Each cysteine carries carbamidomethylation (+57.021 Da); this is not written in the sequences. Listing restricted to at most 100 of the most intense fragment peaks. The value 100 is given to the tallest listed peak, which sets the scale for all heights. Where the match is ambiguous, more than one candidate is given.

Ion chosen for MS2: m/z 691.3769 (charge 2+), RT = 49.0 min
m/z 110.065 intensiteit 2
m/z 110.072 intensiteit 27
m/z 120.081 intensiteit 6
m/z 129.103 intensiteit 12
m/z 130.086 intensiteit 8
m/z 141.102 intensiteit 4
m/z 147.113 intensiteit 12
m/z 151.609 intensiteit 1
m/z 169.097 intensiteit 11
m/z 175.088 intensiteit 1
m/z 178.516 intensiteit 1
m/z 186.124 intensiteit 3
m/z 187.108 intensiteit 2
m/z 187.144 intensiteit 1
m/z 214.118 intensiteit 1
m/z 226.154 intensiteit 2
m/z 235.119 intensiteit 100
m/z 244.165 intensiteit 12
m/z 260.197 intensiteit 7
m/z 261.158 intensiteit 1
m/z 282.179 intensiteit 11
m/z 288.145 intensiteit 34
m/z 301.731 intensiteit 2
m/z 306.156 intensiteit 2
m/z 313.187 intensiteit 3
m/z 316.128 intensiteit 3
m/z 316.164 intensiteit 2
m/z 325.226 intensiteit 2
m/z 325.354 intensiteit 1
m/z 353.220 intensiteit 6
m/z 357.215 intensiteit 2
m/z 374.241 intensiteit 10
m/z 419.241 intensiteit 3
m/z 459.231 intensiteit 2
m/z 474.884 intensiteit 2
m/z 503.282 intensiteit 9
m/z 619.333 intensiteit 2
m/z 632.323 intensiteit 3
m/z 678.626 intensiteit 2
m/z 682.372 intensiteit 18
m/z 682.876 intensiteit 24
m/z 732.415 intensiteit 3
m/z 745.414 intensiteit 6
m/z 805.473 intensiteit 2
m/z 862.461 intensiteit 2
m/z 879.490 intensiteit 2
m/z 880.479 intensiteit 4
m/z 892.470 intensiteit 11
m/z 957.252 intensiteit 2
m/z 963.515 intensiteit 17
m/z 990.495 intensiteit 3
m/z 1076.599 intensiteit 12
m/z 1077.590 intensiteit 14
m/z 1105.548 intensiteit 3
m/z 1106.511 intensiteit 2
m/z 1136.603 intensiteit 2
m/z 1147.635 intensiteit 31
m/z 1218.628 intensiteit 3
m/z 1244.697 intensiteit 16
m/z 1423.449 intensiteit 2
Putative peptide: HPALAFLEENLK, secure
Chemical formula: C64H100N16O18
Calculated monoisotopic mass: 1380.7402 Da
Precursor error: -0.7 ppm
Source protein: Volume-regulated anion channel subunit LRRC8B (LRRC8B, Q6P9F7)
Species: Homo sapiens
Order taken from the database: none
Marked peaks:
235.119,b2
288.145,b3-18
1147.635,y10
110.072,imm H
682.876,precursor-18^2 iso1
682.372,precursor-18^2
963.515,y8
1244.697,y11
1076.599,y9
147.113,y1
129.103,y1-18
282.179,internal-PAL
892.470,y7
169.097,internal-PA
374.241,y3
503.282,y4
130.086,y1-17
260.197,y2
120.081,imm F
745.414,y6
353.220,internal-PALA
141.102,internal-PA-28
632.323,y5
732.415,b7-18
419.241,b4
306.156,b3
357.215,y3-17
619.333,b6-18
261.158,internal-FL

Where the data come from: The sample is from Homo sapiens. Peptides were fragmented with HCD.